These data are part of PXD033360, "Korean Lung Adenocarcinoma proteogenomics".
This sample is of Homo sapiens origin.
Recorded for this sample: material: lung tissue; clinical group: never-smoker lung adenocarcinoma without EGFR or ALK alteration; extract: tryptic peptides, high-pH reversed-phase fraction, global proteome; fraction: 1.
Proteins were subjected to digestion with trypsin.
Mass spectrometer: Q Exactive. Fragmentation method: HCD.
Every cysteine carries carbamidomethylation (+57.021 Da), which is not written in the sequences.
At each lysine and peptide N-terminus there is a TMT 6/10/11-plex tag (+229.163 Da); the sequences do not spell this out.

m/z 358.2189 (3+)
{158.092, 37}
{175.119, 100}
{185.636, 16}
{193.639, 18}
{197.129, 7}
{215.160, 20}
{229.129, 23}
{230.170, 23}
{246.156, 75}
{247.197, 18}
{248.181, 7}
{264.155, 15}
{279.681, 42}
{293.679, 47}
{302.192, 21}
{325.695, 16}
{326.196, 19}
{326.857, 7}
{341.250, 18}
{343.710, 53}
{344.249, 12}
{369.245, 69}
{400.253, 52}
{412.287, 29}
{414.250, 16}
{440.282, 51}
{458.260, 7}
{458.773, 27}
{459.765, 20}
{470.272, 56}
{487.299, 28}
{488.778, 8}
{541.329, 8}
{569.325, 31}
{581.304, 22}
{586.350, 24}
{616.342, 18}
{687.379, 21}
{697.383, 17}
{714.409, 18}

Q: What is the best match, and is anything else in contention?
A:
* RAEQLAR - 0.99

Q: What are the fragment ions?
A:
* 158.092 = y(1)-NH3
* 175.119 = y(1)
* 193.639 = b(1)++
* 229.129 = y(2)-NH3
* 230.170 = tag ion
* 246.156 = y(2)
* 293.679 = b(3)++
* 414.250 = b(5)++
* 440.282 = b(2)-NH3
* 470.272 = y(4)-NH3
* 487.299 = y(4)
* 569.325 = b(3)-NH3
* 586.350 = b(3)
* 616.342 = y(5)
* 687.379 = y(6)
* 697.383 = b(4)-NH3
* 714.409 = b(4)

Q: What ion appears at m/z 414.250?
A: The ion at m/z 414.250 is b(5)++, corresponding to the first 5 residues (RAEQL), charge 2+.

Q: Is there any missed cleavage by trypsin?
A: 1: after R1.